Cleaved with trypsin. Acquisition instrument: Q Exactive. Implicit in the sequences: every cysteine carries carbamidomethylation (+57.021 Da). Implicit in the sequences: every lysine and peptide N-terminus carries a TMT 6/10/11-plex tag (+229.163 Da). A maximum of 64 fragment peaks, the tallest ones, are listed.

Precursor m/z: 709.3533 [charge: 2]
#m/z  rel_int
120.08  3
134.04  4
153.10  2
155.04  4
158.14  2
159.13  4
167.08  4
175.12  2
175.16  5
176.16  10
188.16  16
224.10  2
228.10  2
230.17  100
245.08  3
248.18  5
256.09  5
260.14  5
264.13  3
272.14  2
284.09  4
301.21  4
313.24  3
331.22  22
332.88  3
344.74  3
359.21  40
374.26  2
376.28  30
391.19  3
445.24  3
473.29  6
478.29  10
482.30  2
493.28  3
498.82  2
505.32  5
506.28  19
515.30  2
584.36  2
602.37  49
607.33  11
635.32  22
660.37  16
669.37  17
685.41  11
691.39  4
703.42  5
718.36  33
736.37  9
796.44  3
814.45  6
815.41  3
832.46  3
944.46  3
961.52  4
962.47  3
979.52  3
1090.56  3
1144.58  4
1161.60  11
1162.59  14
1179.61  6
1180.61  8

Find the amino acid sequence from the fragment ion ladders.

The 2+ precursor ion, m/z 709.3533, has neutral mass 1416.692 Da.

In the y series, reading runs from the C-terminus and begins at water plus a proton (19.018):
y1 376.28: +357.26 = K(+229.16)
y2 505.32: +129.04 = E
y3 602.37: +97.05 = P
From the last y ion up to MH+: 815.33 = residues not identified by this step

b ladder from the N-terminus, baseline proton = 1.007:
b1 359.21: +358.20 = E with the terminal +229.16
b2 506.28: +147.07 = F
b3 635.32: +129.04 = E

The complement of y 602.37 lies 181.02 from b 635.32: T(+79.97)

The assignment is EFET(+79.97)PEK, and calculation gives its mass as 1416.694 Da.

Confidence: almost certain
Fragment assignments:
| m/z | ion |
|---|---|
| 120.08 | imm. F |
| 230.17 | tag ion |
| 331.22 | a1 |
| 359.21 | b1 |
| 376.28 | y1 |
| 478.29 | a2 |
| 505.32 | y2 |
| 506.28 | b2 |
| 584.36 | y3-H2O |
| 602.37 | y3 |
| 607.33 | a3 |
| 635.32 | b3 |
| 660.37 | prec-H3PO4++ |
| 685.41 | y4-H3PO4 |
| 718.36 | b4-H3PO4 |
| 814.45 | y5-H3PO4 |
| 815.41 | b5-H3PO4 |
| 944.46 | b6-H3PO4 |
| 961.52 | y6-H3PO4 |